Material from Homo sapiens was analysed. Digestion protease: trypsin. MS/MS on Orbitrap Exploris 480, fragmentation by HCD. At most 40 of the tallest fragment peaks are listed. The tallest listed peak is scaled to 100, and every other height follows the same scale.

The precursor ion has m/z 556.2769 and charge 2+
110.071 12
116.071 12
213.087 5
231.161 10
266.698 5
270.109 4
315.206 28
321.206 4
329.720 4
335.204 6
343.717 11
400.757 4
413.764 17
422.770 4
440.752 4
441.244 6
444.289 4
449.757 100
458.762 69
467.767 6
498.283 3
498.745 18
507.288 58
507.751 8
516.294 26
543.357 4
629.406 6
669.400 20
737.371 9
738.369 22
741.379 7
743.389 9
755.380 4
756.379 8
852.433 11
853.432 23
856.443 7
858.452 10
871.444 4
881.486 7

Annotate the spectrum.
| m/z | ion |
|---|---|
| 116.071 | y1 |
| 498.745 | b6^2 |
| 213.087 | y2-18 |
| 543.357 | b2-17 |
| 629.406 | b3-98 |
| 343.717 | b4-98^2 |
| 449.757 | b6-98^2 |
| 507.288 | precursor-98^2 |
| 270.109 | internal GPD |

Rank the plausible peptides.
{"(+304.21)-RVS(+79.97)GPDP": "99%"}

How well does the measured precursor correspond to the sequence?
With a calculated m/z of 556.2770, the error comes to -0.3 ppm.

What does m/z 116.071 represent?
The ion observed at m/z 116.071 is y1. It represents the last residue (P), charge 1+.

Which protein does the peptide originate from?
Ubiquitin-like modifier-activating enzyme 1 (UBA1, P22314), residues 11 to 17.

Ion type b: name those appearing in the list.
b6.